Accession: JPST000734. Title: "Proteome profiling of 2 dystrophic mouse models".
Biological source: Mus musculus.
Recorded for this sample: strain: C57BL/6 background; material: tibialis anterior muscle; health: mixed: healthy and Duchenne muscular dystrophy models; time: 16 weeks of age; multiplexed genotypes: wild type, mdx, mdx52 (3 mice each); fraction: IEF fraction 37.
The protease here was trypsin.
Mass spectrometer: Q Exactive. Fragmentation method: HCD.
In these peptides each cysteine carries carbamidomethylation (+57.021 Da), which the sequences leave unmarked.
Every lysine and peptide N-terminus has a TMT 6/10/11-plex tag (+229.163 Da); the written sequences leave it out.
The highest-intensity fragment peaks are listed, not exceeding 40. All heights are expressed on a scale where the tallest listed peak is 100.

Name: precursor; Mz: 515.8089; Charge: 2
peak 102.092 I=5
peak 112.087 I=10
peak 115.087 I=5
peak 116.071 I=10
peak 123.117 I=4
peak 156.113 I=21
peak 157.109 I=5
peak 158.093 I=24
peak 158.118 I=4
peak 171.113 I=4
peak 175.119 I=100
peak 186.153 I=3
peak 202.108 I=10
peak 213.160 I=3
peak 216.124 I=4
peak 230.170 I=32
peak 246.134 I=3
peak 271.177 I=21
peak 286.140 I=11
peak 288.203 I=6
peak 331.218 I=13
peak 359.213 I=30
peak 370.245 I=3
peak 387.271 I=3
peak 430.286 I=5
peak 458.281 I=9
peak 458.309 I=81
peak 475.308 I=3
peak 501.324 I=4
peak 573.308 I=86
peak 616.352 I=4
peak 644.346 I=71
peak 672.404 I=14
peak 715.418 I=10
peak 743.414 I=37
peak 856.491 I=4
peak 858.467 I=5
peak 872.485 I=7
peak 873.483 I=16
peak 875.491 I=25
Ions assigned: y(1) at 175.12, y(2) at 288.20, y(3) at 387.27, y(4) at 458.31, y(6) at 672.40, b(1) at 359.21, b(2) at 458.28, b(3) at 573.31, b(4) at 644.35, b(5) at 743.41, b(6) at 856.49, y(1)-H2O at 157.11, y(1)-NH3 at 158.09, y(2)-NH3 at 271.18, y(3)-NH3 at 370.25, a(1) at 331.22, a(2) at 430.29, a(4) at 616.35, a(5) at 715.42, int(AV) at 171.11, int(VL) at 213.16, int(VDA) at 286.14, immonium R-NH3 at 112.09, tag ion at 230.17
Best hit: EVDAVLR
Probability correct: 0.99
Lower-ranked matches: none found
Molecular formula: C42[13C]4H80N11[15N]O14; Theoretical neutral mass: 1029.6021 Da; Intensity explained: 82%; Backbone bonds with an ion: 6 of 6; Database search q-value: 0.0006; Protein match: Carboxymethylenebutenolidase homolog (Cmbl, Q8R1G2); Residues: 109-115; Order not shown by the fragments: none